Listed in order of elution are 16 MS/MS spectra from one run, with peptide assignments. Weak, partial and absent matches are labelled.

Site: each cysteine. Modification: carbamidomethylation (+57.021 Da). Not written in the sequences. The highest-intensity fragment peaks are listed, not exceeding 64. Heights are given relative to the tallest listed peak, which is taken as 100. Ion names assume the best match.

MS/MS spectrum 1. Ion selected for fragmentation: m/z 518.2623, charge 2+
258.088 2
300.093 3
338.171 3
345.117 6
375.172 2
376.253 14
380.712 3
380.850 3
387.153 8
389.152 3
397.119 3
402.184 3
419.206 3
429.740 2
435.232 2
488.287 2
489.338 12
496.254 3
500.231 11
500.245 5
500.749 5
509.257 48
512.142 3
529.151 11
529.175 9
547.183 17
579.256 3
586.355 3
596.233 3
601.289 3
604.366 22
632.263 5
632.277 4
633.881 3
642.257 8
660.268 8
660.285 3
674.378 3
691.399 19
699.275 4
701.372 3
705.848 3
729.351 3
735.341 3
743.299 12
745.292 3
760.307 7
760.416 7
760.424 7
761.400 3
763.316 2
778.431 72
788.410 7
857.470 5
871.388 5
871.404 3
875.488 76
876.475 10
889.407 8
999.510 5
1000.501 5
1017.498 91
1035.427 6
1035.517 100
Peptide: unidentified

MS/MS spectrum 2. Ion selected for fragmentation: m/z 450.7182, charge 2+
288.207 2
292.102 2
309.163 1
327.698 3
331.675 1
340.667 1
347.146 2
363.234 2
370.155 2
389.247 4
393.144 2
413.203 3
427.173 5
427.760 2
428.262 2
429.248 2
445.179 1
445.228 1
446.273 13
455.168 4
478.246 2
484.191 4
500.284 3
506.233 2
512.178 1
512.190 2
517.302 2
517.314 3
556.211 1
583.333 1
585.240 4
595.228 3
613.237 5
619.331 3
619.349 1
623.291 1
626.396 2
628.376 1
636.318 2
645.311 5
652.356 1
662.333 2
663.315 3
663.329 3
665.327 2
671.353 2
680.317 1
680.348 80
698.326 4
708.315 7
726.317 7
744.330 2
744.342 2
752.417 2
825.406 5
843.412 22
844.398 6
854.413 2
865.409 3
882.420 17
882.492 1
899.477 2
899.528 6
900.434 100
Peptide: none found

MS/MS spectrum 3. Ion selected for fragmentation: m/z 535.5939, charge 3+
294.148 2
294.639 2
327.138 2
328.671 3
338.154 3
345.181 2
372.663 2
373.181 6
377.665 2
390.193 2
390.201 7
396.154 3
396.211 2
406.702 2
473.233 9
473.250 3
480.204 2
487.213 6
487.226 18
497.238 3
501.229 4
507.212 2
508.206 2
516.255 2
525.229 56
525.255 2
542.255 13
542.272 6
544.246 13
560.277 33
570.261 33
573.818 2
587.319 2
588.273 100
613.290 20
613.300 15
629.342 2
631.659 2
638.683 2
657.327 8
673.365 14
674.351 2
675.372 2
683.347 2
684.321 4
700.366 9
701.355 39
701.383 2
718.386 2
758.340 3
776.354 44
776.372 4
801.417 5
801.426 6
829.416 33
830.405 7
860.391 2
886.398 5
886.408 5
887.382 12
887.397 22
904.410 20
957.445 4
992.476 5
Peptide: unknown

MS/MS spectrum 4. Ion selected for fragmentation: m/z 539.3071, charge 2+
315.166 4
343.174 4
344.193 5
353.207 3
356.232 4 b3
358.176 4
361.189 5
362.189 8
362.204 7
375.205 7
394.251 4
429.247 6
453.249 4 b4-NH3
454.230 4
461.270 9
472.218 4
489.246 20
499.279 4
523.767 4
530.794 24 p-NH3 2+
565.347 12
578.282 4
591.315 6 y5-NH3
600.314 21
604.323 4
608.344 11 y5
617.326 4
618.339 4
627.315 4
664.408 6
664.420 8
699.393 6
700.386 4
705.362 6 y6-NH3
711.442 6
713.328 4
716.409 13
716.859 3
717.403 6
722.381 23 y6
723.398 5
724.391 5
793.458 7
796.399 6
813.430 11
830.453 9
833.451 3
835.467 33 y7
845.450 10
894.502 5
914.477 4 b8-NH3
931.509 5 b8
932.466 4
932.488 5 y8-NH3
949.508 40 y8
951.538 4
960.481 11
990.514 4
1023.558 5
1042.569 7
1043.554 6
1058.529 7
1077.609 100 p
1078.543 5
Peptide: KNINNYLAK
Est. probability: 90%
Alternatives: -
Formula: C48H80N14O14 | Monoisotopic mass: 1076.5978 Da | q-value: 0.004 | Residues whose order the peaks leave open: N5-A8

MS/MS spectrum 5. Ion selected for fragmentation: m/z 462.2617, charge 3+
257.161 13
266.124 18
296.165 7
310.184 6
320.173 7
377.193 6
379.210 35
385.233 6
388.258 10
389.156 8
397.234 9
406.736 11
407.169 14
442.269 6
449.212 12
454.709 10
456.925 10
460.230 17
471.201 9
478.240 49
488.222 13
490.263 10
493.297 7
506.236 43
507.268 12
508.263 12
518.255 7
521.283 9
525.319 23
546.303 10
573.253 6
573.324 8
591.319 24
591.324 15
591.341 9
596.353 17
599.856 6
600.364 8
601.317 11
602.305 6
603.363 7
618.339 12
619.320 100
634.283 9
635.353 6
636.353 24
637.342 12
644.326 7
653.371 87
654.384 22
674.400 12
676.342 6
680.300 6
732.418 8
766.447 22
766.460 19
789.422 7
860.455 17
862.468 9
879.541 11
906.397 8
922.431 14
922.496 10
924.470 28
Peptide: no peptide assigned

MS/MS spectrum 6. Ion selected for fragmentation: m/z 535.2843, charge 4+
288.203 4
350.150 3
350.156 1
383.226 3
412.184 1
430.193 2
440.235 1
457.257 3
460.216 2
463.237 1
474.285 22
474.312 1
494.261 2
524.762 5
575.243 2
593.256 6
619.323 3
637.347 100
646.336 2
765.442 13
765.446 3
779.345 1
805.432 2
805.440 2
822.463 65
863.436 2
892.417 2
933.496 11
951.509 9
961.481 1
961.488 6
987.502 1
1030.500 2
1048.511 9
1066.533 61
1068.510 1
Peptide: none found
Part of the spectrum fits: M(ox)SLADDEGKYWLR/3 at m/z 533.92, with y2 288.203, y3 474.285, y4 637.347, y5 765.442, y6 822.463, y7 951.509, y8 1066.533

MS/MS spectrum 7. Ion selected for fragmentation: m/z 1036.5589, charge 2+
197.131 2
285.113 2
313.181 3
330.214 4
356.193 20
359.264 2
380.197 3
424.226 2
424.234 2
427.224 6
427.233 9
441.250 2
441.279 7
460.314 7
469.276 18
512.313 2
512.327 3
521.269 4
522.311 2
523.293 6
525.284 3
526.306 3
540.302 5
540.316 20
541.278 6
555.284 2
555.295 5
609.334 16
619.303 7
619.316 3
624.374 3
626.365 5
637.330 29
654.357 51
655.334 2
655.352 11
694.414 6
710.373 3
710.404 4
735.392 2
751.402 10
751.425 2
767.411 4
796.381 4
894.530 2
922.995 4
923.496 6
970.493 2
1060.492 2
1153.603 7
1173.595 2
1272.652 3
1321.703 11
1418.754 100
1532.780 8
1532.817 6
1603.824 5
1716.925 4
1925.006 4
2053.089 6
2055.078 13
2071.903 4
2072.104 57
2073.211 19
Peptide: no peptide assigned

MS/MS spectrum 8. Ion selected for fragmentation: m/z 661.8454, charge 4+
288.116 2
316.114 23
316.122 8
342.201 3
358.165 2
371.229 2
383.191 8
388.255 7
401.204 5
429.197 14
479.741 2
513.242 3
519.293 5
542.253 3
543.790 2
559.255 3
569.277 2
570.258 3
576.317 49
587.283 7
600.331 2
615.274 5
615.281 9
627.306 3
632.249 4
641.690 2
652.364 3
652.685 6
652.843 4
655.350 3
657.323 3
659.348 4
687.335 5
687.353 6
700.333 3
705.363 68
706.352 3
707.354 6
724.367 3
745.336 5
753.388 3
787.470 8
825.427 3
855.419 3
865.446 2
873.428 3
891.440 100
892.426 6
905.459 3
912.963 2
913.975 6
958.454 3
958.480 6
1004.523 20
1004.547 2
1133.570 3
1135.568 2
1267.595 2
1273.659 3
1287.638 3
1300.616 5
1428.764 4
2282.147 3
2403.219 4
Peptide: none found
Part of the spectrum fits: ADELWEGMQIK/2 at m/z 660.32, with b3 316.114, y3 388.255, b4 429.197, y4 519.293, y5 576.317, b5 615.274, y6 705.363, y7 891.440, y8 1004.523, y9 1133.570

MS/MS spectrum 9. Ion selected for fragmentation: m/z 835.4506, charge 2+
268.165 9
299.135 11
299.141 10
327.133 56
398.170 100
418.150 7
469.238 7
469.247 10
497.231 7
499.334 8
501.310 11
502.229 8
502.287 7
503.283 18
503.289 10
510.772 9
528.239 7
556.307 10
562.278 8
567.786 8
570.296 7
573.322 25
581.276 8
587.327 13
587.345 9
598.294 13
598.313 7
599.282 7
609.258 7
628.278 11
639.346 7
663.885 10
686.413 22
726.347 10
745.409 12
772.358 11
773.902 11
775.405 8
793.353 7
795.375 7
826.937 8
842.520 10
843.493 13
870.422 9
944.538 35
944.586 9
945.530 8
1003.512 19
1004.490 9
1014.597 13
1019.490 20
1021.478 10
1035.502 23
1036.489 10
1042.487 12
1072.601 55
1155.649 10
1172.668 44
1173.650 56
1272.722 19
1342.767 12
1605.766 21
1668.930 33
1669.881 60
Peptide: no reliable match
Part of the spectrum fits: YYAVTGATGVLAQLNK/2 at m/z 834.95, with b2 327.133, b3 398.170, b7 726.347, y10 1014.597, y12 1172.668, y14 1342.767

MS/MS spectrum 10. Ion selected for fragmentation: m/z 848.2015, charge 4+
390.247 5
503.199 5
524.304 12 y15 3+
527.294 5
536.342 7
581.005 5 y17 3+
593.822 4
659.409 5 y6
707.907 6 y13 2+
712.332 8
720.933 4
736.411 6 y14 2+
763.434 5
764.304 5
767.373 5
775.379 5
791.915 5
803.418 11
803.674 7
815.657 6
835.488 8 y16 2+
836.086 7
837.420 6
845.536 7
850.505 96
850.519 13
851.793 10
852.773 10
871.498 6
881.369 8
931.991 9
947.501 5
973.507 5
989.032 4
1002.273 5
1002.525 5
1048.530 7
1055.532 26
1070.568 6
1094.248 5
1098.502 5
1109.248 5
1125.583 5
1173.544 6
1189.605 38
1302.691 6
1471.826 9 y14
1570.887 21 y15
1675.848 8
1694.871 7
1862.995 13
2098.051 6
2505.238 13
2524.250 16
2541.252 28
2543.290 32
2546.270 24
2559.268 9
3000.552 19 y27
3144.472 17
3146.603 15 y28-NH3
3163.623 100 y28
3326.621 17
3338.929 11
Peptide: IIYYSDNFLKDYNAVVGNNVSVNKVTALQK
Est. probability: 90%
Alternatives: -
Formula: C154H241N39O47 | Monoisotopic mass: 3388.7667 Da | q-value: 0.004 | Residues whose order the peaks leave open: Y4-N13, N18-K24, V25-K30

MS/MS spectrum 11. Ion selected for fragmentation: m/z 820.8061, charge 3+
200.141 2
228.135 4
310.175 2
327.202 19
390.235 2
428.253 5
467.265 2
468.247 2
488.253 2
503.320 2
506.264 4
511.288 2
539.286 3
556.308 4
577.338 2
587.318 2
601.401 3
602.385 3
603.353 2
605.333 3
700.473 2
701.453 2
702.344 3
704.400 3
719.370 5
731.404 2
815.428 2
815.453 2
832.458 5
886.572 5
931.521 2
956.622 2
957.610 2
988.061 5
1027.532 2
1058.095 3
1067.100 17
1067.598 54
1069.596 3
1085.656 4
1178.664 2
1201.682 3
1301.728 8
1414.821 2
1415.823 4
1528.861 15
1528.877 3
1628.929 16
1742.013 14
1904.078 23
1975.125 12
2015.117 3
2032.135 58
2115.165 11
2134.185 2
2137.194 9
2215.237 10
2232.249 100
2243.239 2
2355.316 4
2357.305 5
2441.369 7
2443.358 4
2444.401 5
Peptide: not identified
Part of the spectrum fits: NLVTGAYLVNITDEAGKVVLNKK/3 at m/z 820.47, with b2 228.135, b3 327.202, b4 428.253, b6 556.308, y5 601.401, y6 700.473, b7 719.370, b8 832.458, b9 931.521, y9 956.622, y13 1414.821, y14 1528.877, y17 1904.078, y18 1975.125, y19 2032.135, y21 2232.249

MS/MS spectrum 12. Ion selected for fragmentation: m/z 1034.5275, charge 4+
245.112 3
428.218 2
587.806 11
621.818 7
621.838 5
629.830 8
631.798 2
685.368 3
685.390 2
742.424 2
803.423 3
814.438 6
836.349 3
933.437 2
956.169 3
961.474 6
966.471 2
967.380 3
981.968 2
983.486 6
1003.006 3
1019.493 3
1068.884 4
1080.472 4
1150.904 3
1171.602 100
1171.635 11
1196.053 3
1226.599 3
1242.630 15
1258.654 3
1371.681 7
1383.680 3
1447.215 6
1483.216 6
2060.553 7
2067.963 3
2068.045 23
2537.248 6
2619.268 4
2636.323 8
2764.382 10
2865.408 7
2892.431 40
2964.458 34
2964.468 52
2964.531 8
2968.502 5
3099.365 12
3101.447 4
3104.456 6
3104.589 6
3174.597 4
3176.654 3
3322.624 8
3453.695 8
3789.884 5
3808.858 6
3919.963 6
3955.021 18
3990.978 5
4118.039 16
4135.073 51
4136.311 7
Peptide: no peptide assigned
Part of the spectrum fits: FSDNENLIIKFPDAEGNIKNYIVQEAPIM(ox)EPELQAK/4 at m/z 1034.28, with y6 685.390, b8 933.437, y10 1171.602, y12 1371.681, b25 2892.431

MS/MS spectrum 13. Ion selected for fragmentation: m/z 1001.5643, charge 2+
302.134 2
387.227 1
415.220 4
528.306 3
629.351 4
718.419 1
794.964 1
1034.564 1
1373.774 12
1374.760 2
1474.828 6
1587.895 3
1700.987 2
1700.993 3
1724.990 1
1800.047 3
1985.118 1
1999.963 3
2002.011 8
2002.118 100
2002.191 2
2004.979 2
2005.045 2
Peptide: not identified

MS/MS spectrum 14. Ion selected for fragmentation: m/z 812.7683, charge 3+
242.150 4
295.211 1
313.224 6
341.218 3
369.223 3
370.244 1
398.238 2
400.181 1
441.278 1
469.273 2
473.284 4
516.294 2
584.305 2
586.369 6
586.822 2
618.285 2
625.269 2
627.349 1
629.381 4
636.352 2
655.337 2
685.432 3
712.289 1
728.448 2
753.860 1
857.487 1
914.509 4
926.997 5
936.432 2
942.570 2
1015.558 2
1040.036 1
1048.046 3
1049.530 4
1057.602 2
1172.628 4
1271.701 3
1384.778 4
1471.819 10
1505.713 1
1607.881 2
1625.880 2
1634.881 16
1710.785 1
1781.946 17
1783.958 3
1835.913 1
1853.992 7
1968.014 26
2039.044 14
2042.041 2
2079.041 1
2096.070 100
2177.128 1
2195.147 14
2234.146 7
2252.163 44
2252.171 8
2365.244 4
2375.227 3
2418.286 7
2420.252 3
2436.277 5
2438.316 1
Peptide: unknown
Part of the spectrum fits: ALGVGADAFYSLVDNEKVIIQGR/3 at m/z 812.44, with b3 242.150, b4 341.218, b5 398.238, y4 473.284, b7 584.305, y5 586.369, b8 655.337, y6 685.432, y8 942.570

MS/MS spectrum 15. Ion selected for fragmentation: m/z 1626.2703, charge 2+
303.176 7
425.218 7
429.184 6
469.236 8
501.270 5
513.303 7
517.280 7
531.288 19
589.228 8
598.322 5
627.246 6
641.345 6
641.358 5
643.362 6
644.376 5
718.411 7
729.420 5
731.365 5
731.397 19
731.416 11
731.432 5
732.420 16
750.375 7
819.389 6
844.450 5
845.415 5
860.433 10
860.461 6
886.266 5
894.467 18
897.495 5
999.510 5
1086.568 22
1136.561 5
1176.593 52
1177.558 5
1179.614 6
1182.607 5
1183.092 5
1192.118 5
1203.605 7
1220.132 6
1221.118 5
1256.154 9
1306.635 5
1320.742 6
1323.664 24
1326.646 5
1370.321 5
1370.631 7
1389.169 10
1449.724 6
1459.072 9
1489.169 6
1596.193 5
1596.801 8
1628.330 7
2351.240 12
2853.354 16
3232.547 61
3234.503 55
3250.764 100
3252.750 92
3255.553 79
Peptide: none found

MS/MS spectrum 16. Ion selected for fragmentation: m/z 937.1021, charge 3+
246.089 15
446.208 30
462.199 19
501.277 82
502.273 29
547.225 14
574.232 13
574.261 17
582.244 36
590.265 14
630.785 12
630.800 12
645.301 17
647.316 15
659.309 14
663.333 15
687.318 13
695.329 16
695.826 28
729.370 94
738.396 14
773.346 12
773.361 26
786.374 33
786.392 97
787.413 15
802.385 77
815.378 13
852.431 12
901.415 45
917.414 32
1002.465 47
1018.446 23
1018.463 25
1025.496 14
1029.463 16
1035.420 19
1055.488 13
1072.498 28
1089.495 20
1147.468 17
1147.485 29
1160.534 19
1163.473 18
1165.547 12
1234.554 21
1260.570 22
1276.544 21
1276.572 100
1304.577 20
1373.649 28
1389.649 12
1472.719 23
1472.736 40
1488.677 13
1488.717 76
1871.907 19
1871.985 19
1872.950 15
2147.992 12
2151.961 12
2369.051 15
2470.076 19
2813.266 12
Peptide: none found

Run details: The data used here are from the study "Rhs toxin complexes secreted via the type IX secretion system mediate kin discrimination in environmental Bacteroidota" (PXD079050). The specimen is from Chryseobacterium nematophagum. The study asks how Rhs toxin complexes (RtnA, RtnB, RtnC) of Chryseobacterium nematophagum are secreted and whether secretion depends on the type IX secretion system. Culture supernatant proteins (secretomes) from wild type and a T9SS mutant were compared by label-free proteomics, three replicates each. Sample conditions: material: culture supernatant (secreted proteins); genotype: wild type; time: overnight culture; extract: TCA precipitation. Protein digestion was performed with trypsin. Instrument of acquisition: timsTOF HT.